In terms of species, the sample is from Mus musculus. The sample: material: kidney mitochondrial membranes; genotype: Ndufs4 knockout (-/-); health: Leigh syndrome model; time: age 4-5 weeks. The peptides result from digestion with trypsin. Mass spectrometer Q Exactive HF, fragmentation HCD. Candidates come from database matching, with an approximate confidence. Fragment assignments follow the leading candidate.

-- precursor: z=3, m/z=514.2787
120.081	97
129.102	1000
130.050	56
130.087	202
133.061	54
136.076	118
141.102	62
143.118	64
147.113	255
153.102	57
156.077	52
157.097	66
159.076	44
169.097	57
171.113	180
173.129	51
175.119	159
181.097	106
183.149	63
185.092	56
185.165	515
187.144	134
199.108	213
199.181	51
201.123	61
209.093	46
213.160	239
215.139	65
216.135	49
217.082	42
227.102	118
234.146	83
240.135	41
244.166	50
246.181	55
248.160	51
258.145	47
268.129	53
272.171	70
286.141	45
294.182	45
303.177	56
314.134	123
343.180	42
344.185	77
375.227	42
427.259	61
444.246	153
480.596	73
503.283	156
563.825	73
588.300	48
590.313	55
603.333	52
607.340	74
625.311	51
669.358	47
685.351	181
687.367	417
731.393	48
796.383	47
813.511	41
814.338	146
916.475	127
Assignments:
y1-H2O: 129.102
y1-NH3: 130.087
y1: 147.113
a2: 171.113
b2-H2O: 181.097
b2: 199.108
y2-H2O: 216.135
y2: 234.146
SPT-H2O internal: 268.129
SPT internal: 286.141
PES internal: 314.134
y7^2: 344.185
y14^3: 480.596
y5: 503.283
y11^2: 563.825
y6: 590.313
y12^2: 607.340
y7-H2O: 669.358
y7: 687.367
Best candidate: TPESPTIKPSPTASK
Estimated confidence: secure
Molecular formula: C67H113N17O24
Monoisotopic mass: 1539.8144 Da
Mass error: -0.1 ppm
Explained intensity: 46%
Neutral mass: 1539.814 Da
Cleavage: one end was not made by the enzyme
Order not fixed by the main ion series: P5-K8, P11-A13